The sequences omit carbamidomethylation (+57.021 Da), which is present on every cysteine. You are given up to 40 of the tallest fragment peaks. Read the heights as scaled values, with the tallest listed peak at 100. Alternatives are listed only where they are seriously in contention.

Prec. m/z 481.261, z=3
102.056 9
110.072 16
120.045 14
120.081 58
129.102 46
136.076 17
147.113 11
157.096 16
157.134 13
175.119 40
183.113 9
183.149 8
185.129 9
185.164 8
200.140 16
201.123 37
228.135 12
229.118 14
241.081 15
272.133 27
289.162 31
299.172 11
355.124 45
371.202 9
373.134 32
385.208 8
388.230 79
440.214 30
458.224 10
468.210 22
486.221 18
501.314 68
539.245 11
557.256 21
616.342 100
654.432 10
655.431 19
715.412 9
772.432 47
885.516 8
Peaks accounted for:
| m/z | ion |
|---|---|
| 175.119 | y(1) |
| 289.162 | y(2) |
| 388.230 | y(3) |
| 501.314 | y(4) |
| 616.342 | y(5) |
| 715.412 | y(6) |
| 772.432 | y(7) |
| 885.516 | y(8) |
| 373.134 | b(3) |
| 486.221 | b(4) |
| 557.256 | b(5) |
| 272.133 | y(2)-17 |
| 371.202 | y(3)-17 |
| 241.081 | b(2)-18 |
| 355.124 | b(3)-18 |
| 468.210 | b(4)-18 |
| 539.245 | b(5)-18 |
| 102.056 | a(1) |
| 458.224 | a(4) |
| 129.102 | GV-28 internal |
| 157.096 | GV internal |
| 157.134 | IA-28 internal |
| 185.129 | IA internal |
| 200.140 | NI-28 internal |
| 201.123 | DL-28 internal |
| 228.135 | NI internal |
| 229.118 | DL internal |
| 299.172 | NIA internal |
| 385.208 | IGVD internal |
Top candidate: EENIAIGVDLVNR (prob. 0.99)
PTMs: none
Calculated mass: 1440.7573 Da
From protein: Caveolin-1 (cav-1, Q94051)
Location: 93-105
Neutral mass: 1440.761 Da
Order not shown by the fragments: E1-N3

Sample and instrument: Species in the dataset: Caenorhabditis elegans and Homo sapiens. The enzyme used for digestion was trypsin. Precursors were fragmented using HCD; instrument: Q Exactive HF.